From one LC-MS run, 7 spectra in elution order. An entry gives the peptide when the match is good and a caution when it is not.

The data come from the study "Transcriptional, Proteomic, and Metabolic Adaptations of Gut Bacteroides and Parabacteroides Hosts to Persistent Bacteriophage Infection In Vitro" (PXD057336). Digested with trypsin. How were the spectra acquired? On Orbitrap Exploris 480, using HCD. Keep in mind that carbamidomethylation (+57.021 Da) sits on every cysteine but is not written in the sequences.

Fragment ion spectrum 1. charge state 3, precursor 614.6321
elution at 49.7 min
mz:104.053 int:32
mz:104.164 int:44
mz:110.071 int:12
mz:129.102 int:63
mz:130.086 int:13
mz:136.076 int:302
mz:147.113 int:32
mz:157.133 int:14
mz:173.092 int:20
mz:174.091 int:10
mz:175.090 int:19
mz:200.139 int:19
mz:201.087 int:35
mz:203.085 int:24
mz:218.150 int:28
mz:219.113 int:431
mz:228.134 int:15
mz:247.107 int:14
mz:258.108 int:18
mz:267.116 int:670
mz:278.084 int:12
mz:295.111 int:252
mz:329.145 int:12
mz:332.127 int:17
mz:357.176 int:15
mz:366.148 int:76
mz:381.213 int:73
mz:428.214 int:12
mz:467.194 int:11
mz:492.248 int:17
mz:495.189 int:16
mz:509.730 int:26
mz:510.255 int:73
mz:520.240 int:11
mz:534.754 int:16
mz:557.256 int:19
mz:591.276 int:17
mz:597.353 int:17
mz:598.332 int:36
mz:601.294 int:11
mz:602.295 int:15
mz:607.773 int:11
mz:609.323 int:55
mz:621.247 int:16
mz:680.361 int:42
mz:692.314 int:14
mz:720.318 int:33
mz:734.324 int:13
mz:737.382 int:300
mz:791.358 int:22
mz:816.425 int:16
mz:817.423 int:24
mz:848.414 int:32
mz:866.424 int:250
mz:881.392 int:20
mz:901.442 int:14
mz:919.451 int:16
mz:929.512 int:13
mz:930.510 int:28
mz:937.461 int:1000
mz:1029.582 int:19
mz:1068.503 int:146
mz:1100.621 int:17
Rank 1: unassigned
Neutral mass: 1840.874 Da

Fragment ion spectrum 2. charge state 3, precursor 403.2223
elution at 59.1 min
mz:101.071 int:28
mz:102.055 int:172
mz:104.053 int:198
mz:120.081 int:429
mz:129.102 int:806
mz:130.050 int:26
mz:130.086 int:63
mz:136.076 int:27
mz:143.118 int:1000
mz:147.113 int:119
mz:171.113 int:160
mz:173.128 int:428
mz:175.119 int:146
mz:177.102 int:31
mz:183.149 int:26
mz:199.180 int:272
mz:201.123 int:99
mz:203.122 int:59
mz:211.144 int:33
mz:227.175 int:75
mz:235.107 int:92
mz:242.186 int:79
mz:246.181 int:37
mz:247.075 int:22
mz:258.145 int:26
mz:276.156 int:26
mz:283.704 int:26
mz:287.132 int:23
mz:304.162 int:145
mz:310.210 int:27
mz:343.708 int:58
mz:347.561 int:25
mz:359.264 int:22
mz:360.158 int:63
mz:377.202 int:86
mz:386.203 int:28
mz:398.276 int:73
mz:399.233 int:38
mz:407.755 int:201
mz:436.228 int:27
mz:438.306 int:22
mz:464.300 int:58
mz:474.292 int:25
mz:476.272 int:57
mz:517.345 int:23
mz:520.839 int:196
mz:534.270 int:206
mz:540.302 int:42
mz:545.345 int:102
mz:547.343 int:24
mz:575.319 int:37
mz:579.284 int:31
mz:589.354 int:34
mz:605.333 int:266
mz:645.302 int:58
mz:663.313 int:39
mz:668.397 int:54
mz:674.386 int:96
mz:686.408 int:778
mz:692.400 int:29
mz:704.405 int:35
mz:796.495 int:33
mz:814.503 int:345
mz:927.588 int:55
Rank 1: KLVGFEMVER, probability 95%
Chemical formula: C54H90N14O15S; Cleavages seen: 6 of 9; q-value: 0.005; Protein match: Aminomethyltransferase (gcvT, A0A6N2WRB9); Residues: 283-292; Neutral mass: 1206.645 Da
Peak identities: 120.081 = immonium F, 534.270 = y4, 104.053 = immonium M, 102.055 = immonium E, 175.119 = y1, 304.162 = y2, 545.345 = b5, 674.386 = b6, 242.186 = b2, 398.276 = b4, 360.158 = int(EMV), 645.302 = y5-H2O, 663.313 = y5, 386.203 = y3-NH3, 517.345 = a5, 287.132 = y2-NH3

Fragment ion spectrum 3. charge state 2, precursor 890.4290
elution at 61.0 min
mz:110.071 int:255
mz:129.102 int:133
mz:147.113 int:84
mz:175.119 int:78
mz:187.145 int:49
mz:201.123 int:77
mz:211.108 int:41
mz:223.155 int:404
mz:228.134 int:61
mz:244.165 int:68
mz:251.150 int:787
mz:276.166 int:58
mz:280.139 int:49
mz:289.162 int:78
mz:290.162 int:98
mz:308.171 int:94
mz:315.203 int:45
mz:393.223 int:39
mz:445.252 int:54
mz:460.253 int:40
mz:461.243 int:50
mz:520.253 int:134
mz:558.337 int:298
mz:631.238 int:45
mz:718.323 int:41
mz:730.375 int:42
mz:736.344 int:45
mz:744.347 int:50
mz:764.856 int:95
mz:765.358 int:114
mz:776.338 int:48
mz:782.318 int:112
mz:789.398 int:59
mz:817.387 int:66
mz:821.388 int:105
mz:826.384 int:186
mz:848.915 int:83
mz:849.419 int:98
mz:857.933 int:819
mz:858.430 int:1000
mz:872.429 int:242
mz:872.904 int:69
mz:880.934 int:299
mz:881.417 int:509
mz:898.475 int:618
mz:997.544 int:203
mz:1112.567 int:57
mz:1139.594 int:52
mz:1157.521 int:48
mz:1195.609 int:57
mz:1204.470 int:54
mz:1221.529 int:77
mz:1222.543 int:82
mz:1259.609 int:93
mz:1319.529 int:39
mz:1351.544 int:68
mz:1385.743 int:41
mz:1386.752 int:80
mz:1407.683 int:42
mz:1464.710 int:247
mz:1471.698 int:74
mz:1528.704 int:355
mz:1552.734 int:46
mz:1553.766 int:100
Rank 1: unassigned
Neutral mass: 1778.843 Da
Part of the spectrum fits: HLGPDM(+15.99)DVPAGDIGVGGR, 2+, precursor 889.93. Ions: 175.119 = y1, 251.150 = b2, 289.162 = y3, 308.171 = b3, 445.252 = y5, 520.253 = b5, 558.337 = y6, 782.318 = b7, 898.475 = y10, 997.544 = y11, 1112.567 = y12, 1221.529 = b12, 1259.609 = y13, 1528.704 = y16

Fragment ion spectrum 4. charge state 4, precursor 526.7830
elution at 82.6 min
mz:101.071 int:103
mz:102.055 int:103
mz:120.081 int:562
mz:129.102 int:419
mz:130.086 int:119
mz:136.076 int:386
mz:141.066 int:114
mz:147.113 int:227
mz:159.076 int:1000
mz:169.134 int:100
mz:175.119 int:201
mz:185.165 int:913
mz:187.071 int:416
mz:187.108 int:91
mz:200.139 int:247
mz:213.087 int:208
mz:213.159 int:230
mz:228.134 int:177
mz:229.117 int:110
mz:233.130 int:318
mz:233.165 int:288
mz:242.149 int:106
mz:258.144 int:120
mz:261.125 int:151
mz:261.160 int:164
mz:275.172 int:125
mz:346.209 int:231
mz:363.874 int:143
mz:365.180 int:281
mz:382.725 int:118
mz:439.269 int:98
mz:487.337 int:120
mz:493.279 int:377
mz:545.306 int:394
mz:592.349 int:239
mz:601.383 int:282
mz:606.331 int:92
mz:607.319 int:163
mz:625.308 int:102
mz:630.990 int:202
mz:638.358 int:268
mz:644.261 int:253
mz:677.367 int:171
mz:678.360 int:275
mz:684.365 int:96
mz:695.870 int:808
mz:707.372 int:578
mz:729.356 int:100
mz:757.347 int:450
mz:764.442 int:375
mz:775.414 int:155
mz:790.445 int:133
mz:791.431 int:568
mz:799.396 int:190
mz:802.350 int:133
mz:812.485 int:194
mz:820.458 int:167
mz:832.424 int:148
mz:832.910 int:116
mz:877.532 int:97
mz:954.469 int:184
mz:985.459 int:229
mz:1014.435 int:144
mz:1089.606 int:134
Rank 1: no confident match
Neutral mass: 2103.103 Da
Part of the spectrum fits: DADGREILDVFAQK, 3+, precursor 526.27. Ions: 147.113 = y1, 187.071 = b2, 275.172 = y2, 346.209 = y3, 493.279 = y4, 592.349 = y5, 644.261 = b6, 707.372 = y6, 757.347 = b7, 820.458 = y7, 985.459 = b9

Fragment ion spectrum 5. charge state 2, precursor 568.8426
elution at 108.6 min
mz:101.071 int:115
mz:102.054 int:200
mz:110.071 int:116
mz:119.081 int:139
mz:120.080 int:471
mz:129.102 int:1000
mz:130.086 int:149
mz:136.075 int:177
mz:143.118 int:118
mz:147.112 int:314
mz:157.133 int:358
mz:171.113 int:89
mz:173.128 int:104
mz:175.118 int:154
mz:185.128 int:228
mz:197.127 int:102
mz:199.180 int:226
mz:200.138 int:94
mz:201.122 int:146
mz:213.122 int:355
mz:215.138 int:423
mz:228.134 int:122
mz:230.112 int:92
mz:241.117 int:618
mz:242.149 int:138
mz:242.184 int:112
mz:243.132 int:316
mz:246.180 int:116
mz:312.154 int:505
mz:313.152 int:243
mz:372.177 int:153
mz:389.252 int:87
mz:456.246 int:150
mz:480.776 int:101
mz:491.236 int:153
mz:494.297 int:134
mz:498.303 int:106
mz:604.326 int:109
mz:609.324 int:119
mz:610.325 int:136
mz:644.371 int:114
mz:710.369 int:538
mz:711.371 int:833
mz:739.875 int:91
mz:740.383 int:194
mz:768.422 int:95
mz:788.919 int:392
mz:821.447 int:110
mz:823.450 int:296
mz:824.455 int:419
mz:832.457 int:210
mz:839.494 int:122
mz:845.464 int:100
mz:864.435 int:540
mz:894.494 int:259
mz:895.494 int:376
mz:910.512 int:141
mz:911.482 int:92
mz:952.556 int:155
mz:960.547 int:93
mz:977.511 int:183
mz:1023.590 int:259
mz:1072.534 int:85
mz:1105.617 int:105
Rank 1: no confident match
Neutral mass: 1135.671 Da
Part of the spectrum fits: IEELIKLPYLANMR, 3+, precursor 568.33. Ions: 175.118 = y1, 243.132 = b2, 372.177 = b3, 491.236 = y4, 604.326 = y5, 864.435 = y7, 1105.617 = y9

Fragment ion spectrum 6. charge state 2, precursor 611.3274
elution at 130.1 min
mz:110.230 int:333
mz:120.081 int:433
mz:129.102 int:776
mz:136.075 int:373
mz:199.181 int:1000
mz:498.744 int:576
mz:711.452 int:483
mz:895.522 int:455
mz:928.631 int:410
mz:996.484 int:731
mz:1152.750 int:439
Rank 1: unassigned
Neutral mass: 1220.640 Da

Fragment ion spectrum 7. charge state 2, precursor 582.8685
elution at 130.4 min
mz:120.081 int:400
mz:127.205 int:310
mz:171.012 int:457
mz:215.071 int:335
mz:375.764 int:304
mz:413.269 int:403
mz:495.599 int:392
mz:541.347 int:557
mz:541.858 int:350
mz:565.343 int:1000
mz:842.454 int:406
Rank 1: unidentified
Neutral mass: 1163.722 Da